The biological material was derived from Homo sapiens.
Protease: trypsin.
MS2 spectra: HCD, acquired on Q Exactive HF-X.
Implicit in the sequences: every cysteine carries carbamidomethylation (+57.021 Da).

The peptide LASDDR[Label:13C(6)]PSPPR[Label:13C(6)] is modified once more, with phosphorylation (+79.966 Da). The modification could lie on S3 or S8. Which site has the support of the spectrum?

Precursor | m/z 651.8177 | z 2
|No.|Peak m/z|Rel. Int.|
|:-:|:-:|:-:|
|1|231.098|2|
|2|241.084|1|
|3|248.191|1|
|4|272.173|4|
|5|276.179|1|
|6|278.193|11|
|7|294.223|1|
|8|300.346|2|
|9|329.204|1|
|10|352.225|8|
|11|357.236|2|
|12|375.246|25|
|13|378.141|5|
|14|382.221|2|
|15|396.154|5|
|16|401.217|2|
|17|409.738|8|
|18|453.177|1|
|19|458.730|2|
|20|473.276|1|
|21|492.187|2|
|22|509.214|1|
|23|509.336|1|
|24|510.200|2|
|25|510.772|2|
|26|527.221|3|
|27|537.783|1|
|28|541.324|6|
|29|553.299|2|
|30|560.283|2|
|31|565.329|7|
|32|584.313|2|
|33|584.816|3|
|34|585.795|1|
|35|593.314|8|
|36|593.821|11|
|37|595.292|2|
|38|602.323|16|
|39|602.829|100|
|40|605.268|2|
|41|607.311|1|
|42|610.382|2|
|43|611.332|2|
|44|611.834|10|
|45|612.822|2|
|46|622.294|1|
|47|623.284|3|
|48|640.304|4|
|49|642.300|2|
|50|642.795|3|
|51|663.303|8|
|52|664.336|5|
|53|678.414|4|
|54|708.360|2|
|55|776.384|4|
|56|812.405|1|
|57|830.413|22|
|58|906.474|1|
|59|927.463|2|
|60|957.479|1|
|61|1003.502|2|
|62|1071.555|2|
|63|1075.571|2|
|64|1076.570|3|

site: S8 | peptide: LASDDR[Label:13C(6)]PS[Phospho]PPR[Label:13C(6)]. What is seen for y6^2 at 401.217, y7^2 at 458.730 and b6 at 664.336 fits S8 and does not fit S3.

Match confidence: 99%
Peaks accounted for: y2 = 278.19, y3 = 375.25, y6^2 = 401.22, y7^2 = 458.73, b6 = 664.34, y3-H2O = 357.24, y5-H3PO4 = 541.32, y6-H3PO4^2 = 352.23, y7-H3PO4^2 = 409.74, y9-H3PO4^2 = 510.77, b8-H3PO4 = 830.41, b9-H3PO4 = 927.46, precursor-H3PO4^2 = 602.83